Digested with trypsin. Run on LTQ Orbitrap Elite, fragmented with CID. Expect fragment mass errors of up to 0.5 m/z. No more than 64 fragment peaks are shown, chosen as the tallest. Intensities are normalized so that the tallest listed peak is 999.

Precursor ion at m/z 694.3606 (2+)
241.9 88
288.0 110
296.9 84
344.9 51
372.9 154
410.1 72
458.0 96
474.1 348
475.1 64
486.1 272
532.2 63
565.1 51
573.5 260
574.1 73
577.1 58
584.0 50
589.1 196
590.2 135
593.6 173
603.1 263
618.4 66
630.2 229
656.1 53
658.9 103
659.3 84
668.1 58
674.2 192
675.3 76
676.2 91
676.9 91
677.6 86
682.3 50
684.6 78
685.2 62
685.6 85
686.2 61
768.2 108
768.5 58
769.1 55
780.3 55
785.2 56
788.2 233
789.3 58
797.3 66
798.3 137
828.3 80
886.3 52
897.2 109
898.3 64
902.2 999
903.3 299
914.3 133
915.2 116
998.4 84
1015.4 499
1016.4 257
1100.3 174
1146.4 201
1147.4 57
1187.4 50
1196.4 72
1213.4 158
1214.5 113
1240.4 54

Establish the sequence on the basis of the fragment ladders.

At charge 2+, a precursor m/z of 694.3606 gives a neutral mass of 1386.707 Da.

y-ion series, C-terminus onward, starting at 19.018 (water plus a proton):
y2 288.0: +269.0 = possibly L/I + R (order not shown)
y3 474.1: +186.1 = W
y4 603.1: +129.0 = E
y5 674.2: +71.1 = A
y6 788.2: +114.0 = N
y7 902.2: +114.0 = N
y8 1015.4: +113.2 = L/I
y9 1146.4: +131.0 = M
Spacing between the final y ion and MH+: 241.3 = possibly K/Q + L/I (order not shown)

b series | from N-terminus | start H+ (1.007):
b? 241.9: +240.9 = possibly K/Q + L/I (order not shown)
b? 372.9: +131.0 = M
b? 486.1: +113.2 = L/I
b? 785.2: +299.1 = possibly L/I + W (order not shown)
b? 914.3: +129.1 = E
b? 1100.3: +186.0 = W
b? 1213.4: +113.1 = L/I
From the end of the b ladder to the whole peptide (MH+, less water): 156.3 = R

Sequence with mass gaps: [240.9 Da]MLNNAEWLR. I and L are not distinguished.

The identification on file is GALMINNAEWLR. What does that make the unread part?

240.9: GAL, 241.143 by calculation
Total: 1386.708 Da calculated, 1386.707 Da from the precursor.

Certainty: 99%
Labelled peaks: y7 (902.2); y8 (1015.4); y3 (474.1); y7 13C (903.3); b5 (486.1); y4 (603.1); y9++ (573.5); y8 13C (1016.4); y6 (788.2); y10++ (630.2); y9 (1146.4); y5 (674.2); b10 (1100.3); b11 (1213.4); b4 (372.9); b9 (914.3); b11 13C (1214.5); y2 (288.0); b9-NH3 (897.2); b8-NH3 (768.2); a5 (458.0); b3 (241.9); y8-NH3 (998.4); y5 13C (675.3); b11-NH3 (1196.4); y3 13C (475.1); b9-NH3 13C (898.3); precursor-H2O++ (685.2); y6 13C (789.3); y9 13C (1147.4); b8 (785.2); a9 (886.3); a4 (344.9)